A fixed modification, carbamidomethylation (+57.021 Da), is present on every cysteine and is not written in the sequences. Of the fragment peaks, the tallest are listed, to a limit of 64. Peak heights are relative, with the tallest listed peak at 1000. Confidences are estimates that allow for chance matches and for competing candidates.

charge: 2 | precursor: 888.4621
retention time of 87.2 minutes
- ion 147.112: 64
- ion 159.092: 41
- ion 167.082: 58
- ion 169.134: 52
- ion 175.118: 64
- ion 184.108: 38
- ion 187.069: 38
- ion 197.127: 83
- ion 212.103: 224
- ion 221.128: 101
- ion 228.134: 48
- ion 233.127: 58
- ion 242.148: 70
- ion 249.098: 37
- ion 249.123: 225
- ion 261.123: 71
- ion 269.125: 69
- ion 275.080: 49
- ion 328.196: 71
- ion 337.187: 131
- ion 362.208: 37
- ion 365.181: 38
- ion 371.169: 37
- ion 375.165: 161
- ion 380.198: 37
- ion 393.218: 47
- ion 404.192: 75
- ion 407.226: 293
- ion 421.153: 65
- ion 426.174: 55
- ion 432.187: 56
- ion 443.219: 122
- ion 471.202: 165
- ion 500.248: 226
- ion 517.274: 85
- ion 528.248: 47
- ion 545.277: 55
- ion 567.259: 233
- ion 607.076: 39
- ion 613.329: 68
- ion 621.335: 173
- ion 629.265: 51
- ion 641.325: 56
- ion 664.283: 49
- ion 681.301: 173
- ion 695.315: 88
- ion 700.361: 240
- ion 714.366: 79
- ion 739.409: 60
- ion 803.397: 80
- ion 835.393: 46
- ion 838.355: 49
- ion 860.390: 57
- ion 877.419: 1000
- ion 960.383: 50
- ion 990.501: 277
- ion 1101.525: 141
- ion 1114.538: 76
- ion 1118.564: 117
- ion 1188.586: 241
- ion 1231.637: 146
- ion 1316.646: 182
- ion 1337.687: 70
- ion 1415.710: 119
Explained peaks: 147.112 is y1; 407.226 is y3; 567.259 is y4; 681.301 is y5; 877.419 is y7; 990.501 is y8; 1118.564 is y9; 1231.637 is y10; 803.397 is y13²⁺; 545.277 is b5; 664.283 is y5-NH3; 860.390 is y7-NH3; 1101.525 is y9-NH3; 365.181 is b4-NH3; 528.248 is b5-NH3; 641.325 is b6-NH3; 517.274 is a5; 269.125 is internal GPN; 375.165 is internal PNY; 421.153 is internal CPY; 432.187 is internal GPNY; 471.202 is internal PVNC
Top candidate: LGPNYLQLPVNCPYK [0.99]
Elemental formula: C82H126N20O22S
Explained intensity: 48%
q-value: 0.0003
From protein: Catalase core domain-containing protein (g.15372, A0A1B6G2X4)
Protein positions: 55-69
Order not shown by the fragments: L1-G2, P3-Y5, P9-V10, P13-Y14

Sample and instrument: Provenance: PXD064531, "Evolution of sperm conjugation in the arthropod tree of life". Recorded for this sample: organism: Cuerna striata; material: spermatostyles (pooled from several males); extract: SDS-PAGE gel slice, in-gel tryptic digest; fraction: gel slice 3. The proteins were cleaved with trypsin. For these measurements the instrument was Orbitrap Fusion Lumos.